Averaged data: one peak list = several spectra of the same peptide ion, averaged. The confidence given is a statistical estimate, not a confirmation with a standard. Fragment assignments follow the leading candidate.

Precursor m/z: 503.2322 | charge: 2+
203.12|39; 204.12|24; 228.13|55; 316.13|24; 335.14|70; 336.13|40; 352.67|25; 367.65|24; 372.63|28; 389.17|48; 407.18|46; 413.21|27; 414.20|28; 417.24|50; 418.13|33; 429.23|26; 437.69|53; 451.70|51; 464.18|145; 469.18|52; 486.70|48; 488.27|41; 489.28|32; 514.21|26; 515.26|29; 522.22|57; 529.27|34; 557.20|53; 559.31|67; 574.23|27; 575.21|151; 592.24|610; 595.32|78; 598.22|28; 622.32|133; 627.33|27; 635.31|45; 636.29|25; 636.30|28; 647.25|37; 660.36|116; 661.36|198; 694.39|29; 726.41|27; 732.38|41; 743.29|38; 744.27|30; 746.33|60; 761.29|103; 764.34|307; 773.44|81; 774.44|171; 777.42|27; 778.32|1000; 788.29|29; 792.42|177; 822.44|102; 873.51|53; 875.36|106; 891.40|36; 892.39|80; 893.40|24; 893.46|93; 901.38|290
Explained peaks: 228.13 = b2; 335.14 = y2; 414.20 = b3; 418.13 = internal QEC[+57.0215]; 437.69 = y6-NH3(2+); 464.18 = y3; 574.23 = y4-H2O; 575.21 = y4-NH3; 592.24 = y4; 761.29 = y5-NH3; 778.32 = y5; 891.40 = y6
Putative peptide: NLWQEC[+57.0215]R [0.99]
Mods: carbamidomethylation on C6
Monoisotopic mass: 1004.4498 Da
Taxon: Zea mays
Stretches of unproven order: C6-R7

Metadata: The sample analysed here came from Zea mays. The data were collected using CID fragmentation.